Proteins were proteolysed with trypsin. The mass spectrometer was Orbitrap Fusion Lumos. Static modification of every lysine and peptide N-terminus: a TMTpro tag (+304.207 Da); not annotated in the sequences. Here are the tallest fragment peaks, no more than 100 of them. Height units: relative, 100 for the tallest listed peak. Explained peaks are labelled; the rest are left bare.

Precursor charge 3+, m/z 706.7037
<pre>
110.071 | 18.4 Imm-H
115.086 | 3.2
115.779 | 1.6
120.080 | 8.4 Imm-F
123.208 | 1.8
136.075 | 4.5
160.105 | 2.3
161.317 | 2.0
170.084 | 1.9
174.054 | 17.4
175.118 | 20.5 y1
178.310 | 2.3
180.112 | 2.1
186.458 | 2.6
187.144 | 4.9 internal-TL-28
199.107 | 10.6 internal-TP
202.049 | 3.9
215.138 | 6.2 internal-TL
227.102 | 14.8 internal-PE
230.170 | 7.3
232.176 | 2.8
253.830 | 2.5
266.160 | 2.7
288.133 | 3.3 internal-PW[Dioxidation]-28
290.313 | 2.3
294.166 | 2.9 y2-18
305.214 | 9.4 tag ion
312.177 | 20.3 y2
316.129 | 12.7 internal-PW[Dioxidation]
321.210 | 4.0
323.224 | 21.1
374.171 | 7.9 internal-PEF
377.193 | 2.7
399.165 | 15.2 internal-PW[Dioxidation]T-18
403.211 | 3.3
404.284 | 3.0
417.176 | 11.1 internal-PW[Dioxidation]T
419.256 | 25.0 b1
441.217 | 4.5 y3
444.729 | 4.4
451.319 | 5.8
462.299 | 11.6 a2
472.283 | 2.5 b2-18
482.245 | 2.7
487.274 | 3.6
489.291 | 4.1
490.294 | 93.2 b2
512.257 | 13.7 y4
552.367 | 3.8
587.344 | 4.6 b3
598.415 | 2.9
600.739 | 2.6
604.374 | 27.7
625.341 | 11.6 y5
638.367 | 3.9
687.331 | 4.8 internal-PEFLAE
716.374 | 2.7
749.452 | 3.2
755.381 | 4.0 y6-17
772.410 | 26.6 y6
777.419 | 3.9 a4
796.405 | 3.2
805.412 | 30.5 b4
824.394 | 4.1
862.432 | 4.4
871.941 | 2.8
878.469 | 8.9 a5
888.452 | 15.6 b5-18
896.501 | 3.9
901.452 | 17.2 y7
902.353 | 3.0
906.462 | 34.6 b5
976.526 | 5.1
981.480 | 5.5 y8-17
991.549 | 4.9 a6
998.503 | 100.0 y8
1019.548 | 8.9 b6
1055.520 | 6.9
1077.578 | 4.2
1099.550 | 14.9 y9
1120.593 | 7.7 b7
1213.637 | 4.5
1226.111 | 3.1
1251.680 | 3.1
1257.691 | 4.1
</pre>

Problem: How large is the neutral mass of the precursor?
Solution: 2117.089 Da, the result of (m/z minus 1.00728) times 3.

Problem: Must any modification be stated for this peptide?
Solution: Yes: dioxidation on W4.

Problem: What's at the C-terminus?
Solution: R (arginine).

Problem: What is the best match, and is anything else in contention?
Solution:
1. NAPW[Dioxidation]TLTPEFLAEHR (0.90)

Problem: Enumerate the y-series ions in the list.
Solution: y1, y2, y3, y4, y5, y6, y7, y8 and y9.

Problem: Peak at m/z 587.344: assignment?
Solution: The ion b3 gives the peak at m/z 587.344; it corresponds to the first 3 residues (NAP), charge 1+.

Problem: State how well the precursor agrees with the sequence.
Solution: The error is +1.2 ppm relative to the theoretical m/z of 706.7028.

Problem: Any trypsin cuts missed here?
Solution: None.